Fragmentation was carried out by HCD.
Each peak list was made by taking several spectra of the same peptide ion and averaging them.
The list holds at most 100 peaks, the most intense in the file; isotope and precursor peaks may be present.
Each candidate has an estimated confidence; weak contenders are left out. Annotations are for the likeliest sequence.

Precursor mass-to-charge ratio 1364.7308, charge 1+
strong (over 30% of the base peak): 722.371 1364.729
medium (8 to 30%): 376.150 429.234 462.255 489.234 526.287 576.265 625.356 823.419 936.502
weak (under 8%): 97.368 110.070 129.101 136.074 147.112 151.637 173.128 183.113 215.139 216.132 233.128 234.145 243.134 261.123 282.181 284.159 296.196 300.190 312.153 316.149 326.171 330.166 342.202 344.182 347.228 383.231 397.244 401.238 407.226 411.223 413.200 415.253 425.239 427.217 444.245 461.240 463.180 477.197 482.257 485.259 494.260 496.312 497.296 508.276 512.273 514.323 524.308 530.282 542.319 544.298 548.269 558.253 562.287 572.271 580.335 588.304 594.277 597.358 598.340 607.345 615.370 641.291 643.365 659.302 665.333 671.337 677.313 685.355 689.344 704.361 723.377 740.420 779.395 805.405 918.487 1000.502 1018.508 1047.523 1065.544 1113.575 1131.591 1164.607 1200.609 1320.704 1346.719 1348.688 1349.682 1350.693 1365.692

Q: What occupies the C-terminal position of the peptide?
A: Lysine (K).

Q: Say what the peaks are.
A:
- y1, 147.112
- y2, 234.145
- y3, 347.228
- y4, 462.255
- y6, 722.371
- y7, 823.419
- y8, 936.502
- y9, 1065.544
- y10, 1164.607
- b3, 300.190
- b4, 429.234
- b5, 542.319
- b6, 643.365
- b7, 740.420
- b9, 1018.508
- b10, 1131.591
- y1-H2O, 129.101
- y2-H2O, 216.132
- y4-H2O, 444.245
- y6-H2O, 704.361
- y7-H2O, 805.405
- y8-H2O, 918.487
- b6-H2O, 625.356
- b9-H2O, 1000.502
- b10-H2O, 1113.575
- b11-H2O, 1200.609
- a2, 173.128
- a4, 401.238
- a5, 514.323
- a6, 615.370
- precursor-H2O, 1346.719
- precursor, 1364.729
- LT internal, 215.139
- PY-CO internal, 233.128
- EL internal, 243.134
- PY internal, 261.123
- TVE-H2O internal, 312.153
- DLS internal, 316.149
- ELT-H2O internal, 326.171
- TVE internal, 330.166
- VEL internal, 342.202
- ELT internal, 344.182
- PYD internal, 376.150
- TPYD internal, 477.197
- PYDL internal, 489.234
- PYDLS internal, 576.265
- imm. Y, 136.074
- y6 M+1, 723.377

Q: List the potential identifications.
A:
- VTVELTPYDLSK | 0.99

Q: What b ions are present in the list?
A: b3, b4, b5, b6, b7, b9 and b10.

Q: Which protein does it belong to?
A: Translation initiation factor IF-1 (infA, P69222), residues 53 to 64.